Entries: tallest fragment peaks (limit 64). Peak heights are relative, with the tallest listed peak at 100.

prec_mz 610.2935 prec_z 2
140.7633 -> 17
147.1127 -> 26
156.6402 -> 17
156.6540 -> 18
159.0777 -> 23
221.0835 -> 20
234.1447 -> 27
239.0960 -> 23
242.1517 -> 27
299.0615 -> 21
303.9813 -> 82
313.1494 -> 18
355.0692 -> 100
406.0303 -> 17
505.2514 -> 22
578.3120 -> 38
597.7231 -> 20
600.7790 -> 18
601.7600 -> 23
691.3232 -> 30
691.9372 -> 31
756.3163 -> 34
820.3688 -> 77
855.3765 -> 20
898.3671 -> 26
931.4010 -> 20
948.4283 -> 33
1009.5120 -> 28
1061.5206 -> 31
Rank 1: SALQEEEQASK - near certain
Precursor error: -0.3 ppm
Intensity explained: 30%
Backbone bonds with an ion: 6 of 10
Order not shown by the fragments: S1-A2, E6-A9
Ions assigned:
147.1127	y1
159.0777	b2
234.1447	y2
691.3232	y6
820.3688	y7
931.4010	y8-NH3
948.4283	y8
1061.5206	y9

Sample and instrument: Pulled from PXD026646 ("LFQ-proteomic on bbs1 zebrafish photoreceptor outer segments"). Sample from Danio rerio. Sample conditions: material: photoreceptor outer segments (retina); genotype: bbs1 knockout; time: adult, 5 months; extract: sucrose gradient enriched outer segments. Proteolytic enzyme: trypsin. MS/MS on Q Exactive HF, fragmentation by HCD.